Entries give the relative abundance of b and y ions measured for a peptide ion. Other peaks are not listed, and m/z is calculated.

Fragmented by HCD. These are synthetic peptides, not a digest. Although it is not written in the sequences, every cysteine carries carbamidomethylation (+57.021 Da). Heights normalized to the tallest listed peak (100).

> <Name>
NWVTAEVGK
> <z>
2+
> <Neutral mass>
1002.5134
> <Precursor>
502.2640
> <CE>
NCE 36
# Mass;Relative;Annotation
147.11;22.0;y1
204.13;66.1;y2
301.13;35.6;b2
303.20;71.2;y3
400.20;16.9;b3
432.25;23.7;y4
503.28;30.5;y5
604.33;100.0;y6
703.40;94.9;y7

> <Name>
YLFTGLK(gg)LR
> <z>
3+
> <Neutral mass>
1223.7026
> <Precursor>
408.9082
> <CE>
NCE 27
# Mass;Relative;Annotation
175.12;17.0;y1
265.67;5.0;y3++
277.15;33.0;b2
288.20;42.0;y2
322.22;12.0;y4++
350.73;13.0;y5++
401.25;28.0;y6++
474.78;22.0;y7++
530.34;66.0;y3
582.29;4.0;b5
643.42;31.0;y4
700.45;100.0;y5
801.49;56.0;y6
948.56;4.0;y7

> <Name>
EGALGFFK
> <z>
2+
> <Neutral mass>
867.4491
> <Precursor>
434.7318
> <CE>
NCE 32
# Mass;Relative;Annotation
147.11;35.0;y1
187.07;9.0;b2
258.11;5.0;b3
294.18;68.0;y2
306.18;6.0;y5++
441.25;15.0;y3
498.27;100.0;y4
611.36;24.0;y5
682.39;7.0;y6
739.41;4.0;y7

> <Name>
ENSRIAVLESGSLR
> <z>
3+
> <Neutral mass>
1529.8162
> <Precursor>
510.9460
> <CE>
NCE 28
# Mass;Relative;Annotation
175.12;6.0;y1
244.09;1.0;b2
260.15;5.0;y5++
288.20;5.0;y2
300.66;1.0;b5++
324.67;1.0;y6++
336.18;9.0;b6++
375.24;7.0;y3
381.21;7.0;y7++
385.71;8.0;b7++
432.26;36.0;y4
442.25;3.0;b8++
487.23;2.0;b4
506.77;2.0;b9++
519.29;100.0;y5
600.31;3.0;b5
644.37;11.0;y12++
648.33;90.0;y6
671.35;29.0;b6
701.39;4.0;y13++
761.42;35.0;y7
770.42;72.0;b7
860.48;6.0;y8
883.50;21.0;b8
1012.54;4.0;b9

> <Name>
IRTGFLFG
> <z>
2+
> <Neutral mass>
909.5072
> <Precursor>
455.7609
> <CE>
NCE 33
# Mass;Relative;Annotation
223.11;45.0;y2
270.19;3.0;b2
428.26;3.0;b4
575.33;63.0;b5
688.41;100.0;b6

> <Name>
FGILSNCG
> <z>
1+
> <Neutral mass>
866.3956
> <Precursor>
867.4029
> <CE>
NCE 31
# Mass;Relative;Annotation
205.10;23.0;b2
236.07;98.0;y2
318.18;100.0;b3
350.11;34.0;y3
431.27;13.0;b4
437.14;19.0;y4
518.30;9.0;b5
550.23;13.0;y5
632.34;18.0;b6
792.37;9.0;b7

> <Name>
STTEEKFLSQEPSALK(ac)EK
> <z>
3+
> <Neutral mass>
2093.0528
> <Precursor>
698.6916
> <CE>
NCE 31
# Mass;Relative;Annotation
147.11;5.0;y1
189.09;12.0;b2
276.16;4.0;y2
407.74;42.0;y7++
446.26;14.0;y3
548.22;2.0;b5
559.34;12.0;y4
630.38;11.0;y5
676.31;2.0;b6
717.41;21.0;y6
773.93;6.0;y13++
814.47;100.0;y7
823.38;9.0;b7
838.45;4.0;y14++
902.97;2.0;y15++
936.47;10.0;b8
943.51;15.0;y8
953.49;10.0;y16++
1023.50;5.0;b9
1071.57;5.0;y9
1151.56;3.0;b10
1158.60;8.0;y10
1271.68;2.0;y11
1280.60;4.0;b11
1418.75;2.0;y12

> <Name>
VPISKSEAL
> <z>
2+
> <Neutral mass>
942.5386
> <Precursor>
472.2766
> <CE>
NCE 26
# Mass;Relative;Annotation
132.10;3.0;y1
197.13;7.0;b2
203.14;1.0;y2
406.73;2.0;b8++
422.74;100.0;y8++
547.31;1.0;y5
634.34;15.0;y6
747.42;16.0;y7
812.45;2.0;b8
844.48;12.0;y8

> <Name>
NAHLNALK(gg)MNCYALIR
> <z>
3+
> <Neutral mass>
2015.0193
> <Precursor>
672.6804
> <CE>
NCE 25
# Mass;Relative;Annotation
175.12;26.0;y1
186.09;5.0;b2
288.20;14.0;y2
323.15;20.0;b3
398.21;7.0;y6++
401.29;20.0;y3
436.23;20.0;b4
455.23;10.0;y7++
472.32;34.0;y4
488.77;33.0;b8++
520.75;14.0;y8++
550.27;12.0;b5
554.29;18.0;b9++
611.31;56.0;b10++
621.31;48.0;b6
635.39;54.0;y5
641.82;28.0;y9++
691.33;13.0;b11++
698.37;9.0;y10++
733.88;8.0;y11++
734.39;91.0;b7
790.91;15.0;y12++
795.42;71.0;y6
808.38;8.0;b13++
847.45;27.0;y13++
864.92;7.0;b14++
909.46;100.0;y7
915.98;11.0;y14++
976.53;19.0;b8
1040.50;77.0;y8
1107.57;7.0;b9

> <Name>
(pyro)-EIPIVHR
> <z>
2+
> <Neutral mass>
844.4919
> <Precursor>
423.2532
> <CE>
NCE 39
# Mass;Relative;Annotation
175.12;61.0;y1
225.12;9.0;b2
262.67;1.0;y4++
311.20;14.0;y5++
312.18;28.0;y2
322.18;8.0;b3
411.25;100.0;y3
524.33;61.0;y4
621.38;33.0;y5